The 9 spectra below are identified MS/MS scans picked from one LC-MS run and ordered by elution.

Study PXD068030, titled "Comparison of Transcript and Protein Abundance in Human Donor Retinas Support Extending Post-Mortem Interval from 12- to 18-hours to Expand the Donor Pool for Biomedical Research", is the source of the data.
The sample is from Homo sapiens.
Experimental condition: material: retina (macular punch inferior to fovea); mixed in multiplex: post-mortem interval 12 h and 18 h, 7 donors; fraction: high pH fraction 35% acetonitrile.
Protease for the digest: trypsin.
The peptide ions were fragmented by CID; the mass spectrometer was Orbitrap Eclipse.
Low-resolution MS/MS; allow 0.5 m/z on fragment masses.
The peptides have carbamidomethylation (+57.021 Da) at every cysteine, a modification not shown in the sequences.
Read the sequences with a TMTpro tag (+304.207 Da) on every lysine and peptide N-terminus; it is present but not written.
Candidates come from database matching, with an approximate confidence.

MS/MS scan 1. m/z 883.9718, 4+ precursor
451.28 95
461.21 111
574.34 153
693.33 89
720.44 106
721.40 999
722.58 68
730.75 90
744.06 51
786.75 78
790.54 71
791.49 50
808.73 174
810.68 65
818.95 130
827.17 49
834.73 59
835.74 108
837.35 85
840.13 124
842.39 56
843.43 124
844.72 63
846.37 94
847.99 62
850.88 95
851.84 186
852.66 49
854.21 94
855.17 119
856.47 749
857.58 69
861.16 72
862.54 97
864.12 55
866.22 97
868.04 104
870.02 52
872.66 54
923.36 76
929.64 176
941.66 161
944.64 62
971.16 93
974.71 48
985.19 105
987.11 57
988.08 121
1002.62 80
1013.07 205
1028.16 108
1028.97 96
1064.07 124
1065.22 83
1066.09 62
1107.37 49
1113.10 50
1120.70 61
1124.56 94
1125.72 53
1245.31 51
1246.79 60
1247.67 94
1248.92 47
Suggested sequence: VLAALAASSGSSSASSSSAPVAASSGQATTQSK, probability 0.90
Bond coverage: 8 of 32
Annotation:
- 451.28: y1
- 818.95: y14^2
- 843.43: b6
- 870.02: b17^2
- 941.66: y17^2
- 985.19: y18^2
- 1064.07: y20^2
- 1124.56: y8
- 1125.72: y8 13C

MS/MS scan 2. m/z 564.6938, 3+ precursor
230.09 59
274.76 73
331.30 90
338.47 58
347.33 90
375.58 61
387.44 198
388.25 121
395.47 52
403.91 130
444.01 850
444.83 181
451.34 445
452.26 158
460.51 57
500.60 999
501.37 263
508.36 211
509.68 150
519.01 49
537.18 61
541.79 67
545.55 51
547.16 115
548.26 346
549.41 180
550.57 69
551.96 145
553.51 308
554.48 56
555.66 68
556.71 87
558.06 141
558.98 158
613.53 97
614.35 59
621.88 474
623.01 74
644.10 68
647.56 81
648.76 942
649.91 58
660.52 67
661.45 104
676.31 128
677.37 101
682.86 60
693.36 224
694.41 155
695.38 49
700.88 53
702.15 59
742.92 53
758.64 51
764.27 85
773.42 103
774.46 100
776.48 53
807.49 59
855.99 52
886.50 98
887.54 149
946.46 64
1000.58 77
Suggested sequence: GQIVAILQNK, probability 0.98
Bond coverage: 5 of 9
Annotation:
- 347.33: y3^2
- 387.44: b5^2
- 403.91: y4^2
- 444.01: b6^2
- 451.34: y1
- 452.26: y1 13C
- 460.51: y5^2
- 500.60: b7^2
- 545.55: y7^2
- 548.26: y2-17
- 558.98: precursor-18^3
- 621.88: b9^2
- 676.31: y3-17
- 693.36: y3
- 773.42: b5
- 886.50: b6

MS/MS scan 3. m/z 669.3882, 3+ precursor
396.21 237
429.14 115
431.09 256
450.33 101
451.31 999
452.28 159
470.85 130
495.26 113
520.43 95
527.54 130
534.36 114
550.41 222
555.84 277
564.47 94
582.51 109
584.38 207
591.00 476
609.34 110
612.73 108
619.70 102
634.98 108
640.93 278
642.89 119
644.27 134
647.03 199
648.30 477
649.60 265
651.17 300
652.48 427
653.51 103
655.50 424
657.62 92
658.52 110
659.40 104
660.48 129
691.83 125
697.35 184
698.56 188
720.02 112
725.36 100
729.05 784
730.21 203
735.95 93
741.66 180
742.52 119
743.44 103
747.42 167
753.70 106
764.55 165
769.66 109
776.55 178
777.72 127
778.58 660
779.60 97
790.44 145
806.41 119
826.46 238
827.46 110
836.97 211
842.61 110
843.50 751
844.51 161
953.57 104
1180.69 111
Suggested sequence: TLSSIFNIEM(ox)VK, probability 0.99
Bond coverage: 8 of 11
Annotation:
- 451.31: y1
- 452.28: y1 13C
- 527.54: y6^2
- 534.36: b7^2
- 550.41: y2
- 591.00: b8^2
- 655.50: b9^2
- 657.62: y8^2
- 697.35: y3
- 729.05: b10^2
- 778.58: b11^2
- 806.41: b5
- 826.46: y4
- 827.46: y4 13C
- 953.57: b6
- 1180.69: b8

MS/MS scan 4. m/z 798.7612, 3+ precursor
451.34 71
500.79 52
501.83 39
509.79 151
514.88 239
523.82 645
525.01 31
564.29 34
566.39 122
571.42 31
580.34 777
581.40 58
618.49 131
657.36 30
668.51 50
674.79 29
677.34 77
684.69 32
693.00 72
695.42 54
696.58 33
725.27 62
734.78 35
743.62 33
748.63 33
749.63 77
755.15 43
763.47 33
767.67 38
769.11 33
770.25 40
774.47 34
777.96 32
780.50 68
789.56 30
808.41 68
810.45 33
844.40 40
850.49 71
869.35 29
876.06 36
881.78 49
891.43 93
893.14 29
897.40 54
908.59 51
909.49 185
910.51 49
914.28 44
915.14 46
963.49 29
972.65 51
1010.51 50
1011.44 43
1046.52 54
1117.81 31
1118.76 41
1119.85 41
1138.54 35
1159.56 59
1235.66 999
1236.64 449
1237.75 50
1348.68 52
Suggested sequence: MQIMTHLPGAISDMIYIR, probability 0.99
Bond coverage: 11 of 17
Annotation:
- 451.34: y3
- 514.88: b6-18^2
- 523.82: b6^2
- 580.34: b7^2
- 618.49: y11^2
- 657.36: b9^2
- 693.00: b10^2
- 695.42: y5
- 808.41: b4
- 810.45: y6
- 891.43: b5-18
- 897.40: y7
- 909.49: b5
- 910.51: b5 13C
- 972.65: b15^2
- 1010.51: y8
- 1046.52: b6
- 1138.54: y10
- 1159.56: b7
- 1235.66: y11
- 1236.64: y11 13C
- 1348.68: y12

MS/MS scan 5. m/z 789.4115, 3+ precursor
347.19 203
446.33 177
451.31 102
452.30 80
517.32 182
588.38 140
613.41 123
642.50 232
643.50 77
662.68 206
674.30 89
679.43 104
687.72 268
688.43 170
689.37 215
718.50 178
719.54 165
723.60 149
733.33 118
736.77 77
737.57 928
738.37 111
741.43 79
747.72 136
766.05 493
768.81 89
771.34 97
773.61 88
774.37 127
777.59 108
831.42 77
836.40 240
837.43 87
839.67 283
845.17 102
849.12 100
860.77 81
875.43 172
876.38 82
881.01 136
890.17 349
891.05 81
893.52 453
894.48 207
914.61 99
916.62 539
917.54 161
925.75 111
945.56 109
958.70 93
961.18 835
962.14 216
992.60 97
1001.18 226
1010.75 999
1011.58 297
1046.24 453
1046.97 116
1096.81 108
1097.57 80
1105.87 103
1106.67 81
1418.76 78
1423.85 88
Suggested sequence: FSTTSLCCLVGFTAAVATR, probability 0.90
Bond coverage: 12 of 18
Annotation:
- 347.19: y3
- 446.33: y4
- 517.32: y5
- 588.38: y6
- 689.37: y7
- 737.57: b10^2
- 741.43: b4
- 766.05: b11^2
- 836.40: y8
- 837.43: y8 13C
- 839.67: b12^2
- 875.43: y9-18
- 876.38: y9-18 13C
- 881.01: b13-18^2
- 890.17: b13^2
- 893.52: y9
- 894.48: y9 13C
- 914.61: y17^2
- 916.62: b14-18^2
- 925.75: b14^2
- 961.18: b15^2
- 992.60: y10
- 1010.75: b16^2
- 1046.24: b17^2
- 1096.81: b18^2

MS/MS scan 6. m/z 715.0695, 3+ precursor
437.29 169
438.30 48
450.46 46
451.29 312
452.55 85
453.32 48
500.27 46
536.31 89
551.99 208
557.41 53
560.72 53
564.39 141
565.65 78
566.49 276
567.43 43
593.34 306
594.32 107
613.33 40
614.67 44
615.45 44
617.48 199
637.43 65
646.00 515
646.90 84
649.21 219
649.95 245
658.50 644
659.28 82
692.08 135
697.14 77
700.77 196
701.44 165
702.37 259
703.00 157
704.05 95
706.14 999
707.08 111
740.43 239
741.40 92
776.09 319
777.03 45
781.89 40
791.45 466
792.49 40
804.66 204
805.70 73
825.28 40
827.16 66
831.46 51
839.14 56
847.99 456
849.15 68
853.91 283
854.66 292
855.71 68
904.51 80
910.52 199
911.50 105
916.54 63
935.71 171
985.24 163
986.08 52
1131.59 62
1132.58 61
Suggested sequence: VVQCISELGIFGVYVR, probability 0.90
Bond coverage: 10 of 15
Annotation:
- 437.29: y3
- 438.30: y3 13C
- 536.31: y4
- 593.34: y5
- 594.32: y5 13C
- 613.33: b3-18
- 617.48: b8^2
- 646.00: b9^2
- 702.37: b10^2
- 740.43: y6
- 741.40: y6 13C
- 776.09: b11^2
- 791.45: b4
- 792.49: b4 13C
- 804.66: b12^2
- 853.91: b13^2
- 904.51: b5
- 910.52: y8
- 911.50: y8 13C
- 935.71: b14^2
- 985.24: b15^2

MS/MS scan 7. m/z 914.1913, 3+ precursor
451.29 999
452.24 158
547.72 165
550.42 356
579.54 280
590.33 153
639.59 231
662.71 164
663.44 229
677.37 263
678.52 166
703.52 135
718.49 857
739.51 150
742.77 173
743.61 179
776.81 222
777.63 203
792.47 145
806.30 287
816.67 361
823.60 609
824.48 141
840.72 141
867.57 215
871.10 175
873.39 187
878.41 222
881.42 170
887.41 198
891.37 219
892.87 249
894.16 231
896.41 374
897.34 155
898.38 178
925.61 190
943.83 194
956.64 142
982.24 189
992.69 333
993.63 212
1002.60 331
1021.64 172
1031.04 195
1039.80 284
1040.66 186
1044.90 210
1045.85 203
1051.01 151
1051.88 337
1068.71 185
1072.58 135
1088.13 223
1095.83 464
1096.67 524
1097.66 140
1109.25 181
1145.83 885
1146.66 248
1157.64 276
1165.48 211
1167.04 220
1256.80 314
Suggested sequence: DAVLLNNIVQNFGM(ox)LDLVK, probability 0.99
Bond coverage: 11 of 18
Annotation:
- 451.29: y1
- 452.24: y1 13C
- 550.42: y2
- 590.33: b3
- 663.44: y3
- 703.52: b4
- 792.47: y11^2
- 816.67: b5
- 823.60: b12^2
- 925.61: b14^2
- 982.24: b15^2
- 1021.64: y6-17
- 1039.80: b16^2
- 1095.83: y7
- 1145.83: b18^2
- 1157.64: b8
- 1256.80: b9

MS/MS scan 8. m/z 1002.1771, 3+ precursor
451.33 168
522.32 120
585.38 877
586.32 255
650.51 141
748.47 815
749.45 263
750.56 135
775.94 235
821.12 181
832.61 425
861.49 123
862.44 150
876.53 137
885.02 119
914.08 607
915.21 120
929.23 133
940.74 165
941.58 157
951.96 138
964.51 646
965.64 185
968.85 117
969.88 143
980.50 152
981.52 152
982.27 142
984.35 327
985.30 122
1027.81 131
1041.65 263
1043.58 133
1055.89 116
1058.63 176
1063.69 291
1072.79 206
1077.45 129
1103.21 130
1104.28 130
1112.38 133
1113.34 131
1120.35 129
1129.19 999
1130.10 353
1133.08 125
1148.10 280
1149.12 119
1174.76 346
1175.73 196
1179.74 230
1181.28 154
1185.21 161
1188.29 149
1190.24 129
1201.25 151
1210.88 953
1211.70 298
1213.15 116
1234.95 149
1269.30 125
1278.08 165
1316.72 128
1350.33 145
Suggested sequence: GCLSSSFSCLFLYTSELYPTVIR, probability 0.90
Bond coverage: 9 of 22
Annotation:
- 522.32: b2
- 585.38: y5
- 586.32: y5 13C
- 748.47: y6
- 749.45: y6 13C
- 775.94: b11^2
- 832.61: b12^2
- 861.49: y7
- 914.08: b13^2
- 964.51: b14^2
- 1043.58: b7
- 1063.69: b16-18^2
- 1072.79: b16^2
- 1077.45: y9
- 1129.19: b17^2
- 1210.88: b18^2
- 1350.33: b21-18^2

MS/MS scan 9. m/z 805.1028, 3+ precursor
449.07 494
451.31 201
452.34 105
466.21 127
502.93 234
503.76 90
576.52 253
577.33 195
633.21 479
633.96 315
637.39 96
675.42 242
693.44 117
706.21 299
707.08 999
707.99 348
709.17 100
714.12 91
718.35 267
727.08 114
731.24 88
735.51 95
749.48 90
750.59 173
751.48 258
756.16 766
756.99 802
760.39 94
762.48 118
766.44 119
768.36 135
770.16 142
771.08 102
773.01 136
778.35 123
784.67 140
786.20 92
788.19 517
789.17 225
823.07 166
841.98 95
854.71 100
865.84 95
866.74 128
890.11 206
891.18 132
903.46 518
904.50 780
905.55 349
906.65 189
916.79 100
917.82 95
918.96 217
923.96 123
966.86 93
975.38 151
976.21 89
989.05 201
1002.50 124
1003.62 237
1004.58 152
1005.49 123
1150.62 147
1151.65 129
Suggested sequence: MPDENIFLFVPNLIGYAR, probability 0.90
Bond coverage: 3 of 17
Annotation:
- 466.21: y4
- 675.42: y6-17
- 756.16: b10^2
- 903.46: y8
- 1002.50: y9